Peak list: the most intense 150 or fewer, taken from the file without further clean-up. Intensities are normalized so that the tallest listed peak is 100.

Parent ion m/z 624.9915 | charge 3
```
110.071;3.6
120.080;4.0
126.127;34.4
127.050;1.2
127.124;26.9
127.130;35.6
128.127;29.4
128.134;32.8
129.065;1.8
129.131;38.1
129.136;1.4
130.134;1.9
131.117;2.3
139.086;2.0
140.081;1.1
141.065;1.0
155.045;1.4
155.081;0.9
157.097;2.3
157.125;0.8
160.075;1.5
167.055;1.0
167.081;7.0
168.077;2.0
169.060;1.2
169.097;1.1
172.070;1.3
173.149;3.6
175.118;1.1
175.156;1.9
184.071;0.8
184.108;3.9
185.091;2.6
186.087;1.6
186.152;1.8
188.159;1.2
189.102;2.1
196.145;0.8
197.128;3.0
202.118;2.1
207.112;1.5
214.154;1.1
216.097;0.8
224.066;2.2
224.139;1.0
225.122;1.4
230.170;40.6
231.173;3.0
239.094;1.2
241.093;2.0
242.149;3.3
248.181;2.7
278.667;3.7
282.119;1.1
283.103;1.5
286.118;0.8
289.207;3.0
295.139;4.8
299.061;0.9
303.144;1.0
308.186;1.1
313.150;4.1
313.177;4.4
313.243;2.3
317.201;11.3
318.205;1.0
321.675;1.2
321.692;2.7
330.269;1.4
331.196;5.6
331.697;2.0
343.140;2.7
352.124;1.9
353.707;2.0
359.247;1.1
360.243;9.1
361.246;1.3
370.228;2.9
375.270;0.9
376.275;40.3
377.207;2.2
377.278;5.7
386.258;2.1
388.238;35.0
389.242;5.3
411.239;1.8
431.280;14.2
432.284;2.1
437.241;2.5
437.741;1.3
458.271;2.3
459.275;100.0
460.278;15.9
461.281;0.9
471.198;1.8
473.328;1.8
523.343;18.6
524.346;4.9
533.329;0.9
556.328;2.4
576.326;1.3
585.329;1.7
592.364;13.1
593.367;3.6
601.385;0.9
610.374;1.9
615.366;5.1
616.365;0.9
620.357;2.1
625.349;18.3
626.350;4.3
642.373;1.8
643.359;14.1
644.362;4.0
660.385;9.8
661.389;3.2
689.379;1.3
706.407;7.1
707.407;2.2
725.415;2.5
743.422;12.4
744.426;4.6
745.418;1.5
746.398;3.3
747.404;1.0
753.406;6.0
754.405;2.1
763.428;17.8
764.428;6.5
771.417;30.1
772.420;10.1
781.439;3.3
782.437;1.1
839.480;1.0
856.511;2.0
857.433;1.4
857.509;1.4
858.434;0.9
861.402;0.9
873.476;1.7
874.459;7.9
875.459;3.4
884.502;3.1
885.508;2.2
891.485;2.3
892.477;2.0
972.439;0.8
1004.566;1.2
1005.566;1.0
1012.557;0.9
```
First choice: [TMT6plex]-SAAPSQLQGNS[Phospho]FK[TMT6plex]
Match confidence: secure
Modified residues: a TMT 6/10/11-plex tag on the N-terminus, phosphorylation on S11 and a TMT 6/10/11-plex tag on K13
Elemental formula: C73[13C]8H132N19[15N]2O27P
Precursor mass error: -1.1 ppm
Backbone bonds with an ion: 10 of 12
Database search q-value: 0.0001
From protein: DNA repair and recombination protein RAD54B (RAD54B, Q9Y620)
Organism: Homo sapiens
Measured neutral mass: 1871.953 Da
Peak annotations: imm(F) (120.080), reporter ion (126.127), reporter ion (127.124), reporter ion (127.130), reporter ion (128.127), reporter ion (128.134), reporter ion (129.131), reporter ion (129.136), reporter ion (130.134), internal PS-CO (157.097), internal PS-H2O (167.081), internal AP (169.097), internal GN (172.070), internal PS (185.091), internal QG (186.087), internal QL-CO (214.154), internal SQ (216.097), cleaved tag (230.170), cleaved tag iso1 (231.173), internal QL (242.149), a1 (289.207), internal PSQ-H2O (295.139), internal PSQ (313.150), b1 (317.201), b1 iso1 (318.205), y4-H3PO4(2+) (353.707), y1-NH3 (359.247), a2 (360.243), a2 iso1 (361.246), b2-H2O (370.228), y1 (376.275), y1 iso1 (377.278), b2 (388.238), b2 iso1 (389.242), a3 (431.280), a3 iso1 (432.284), b3 (459.275), b3 iso1 (460.278), b3 iso2 (461.281), y2 (523.343), y2 iso1 (524.346), b4 (556.328), y3-H3PO4 (592.364), y3-H3PO4 iso1 (593.367), a5 (615.366), a5 iso1 (616.365), b5 (643.359), b5 iso1 (644.362), y4-H3PO4 (706.407), y4-H3PO4 iso1 (707.407), a6 (743.422), a6 iso1 (744.426), b6-H2O (753.406), b6-H2O iso1 (754.405), y5-H3PO4 (763.428), y5-H3PO4 iso1 (764.428), b6 (771.417), b6 iso1 (772.420), a7 (856.511), a7 iso1 (857.509), y5 (861.402), b7 (884.502), b7 iso1 (885.508), y6-H3PO4 (891.485), y6-NH3 (972.439), y7-H3PO4 (1004.566), y7-H3PO4 iso1 (1005.566), b8 (1012.557)

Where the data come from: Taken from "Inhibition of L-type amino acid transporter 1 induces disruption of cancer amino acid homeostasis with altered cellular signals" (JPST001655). Taxon: Homo sapiens. Sample conditions: material: biliary tract cancer cells; strain: KKU-100; time: 15 min; extract: Fe(III)-IMAC phosphopeptide enrichment. enzyme=trypsin. Spectra from Q Exactive.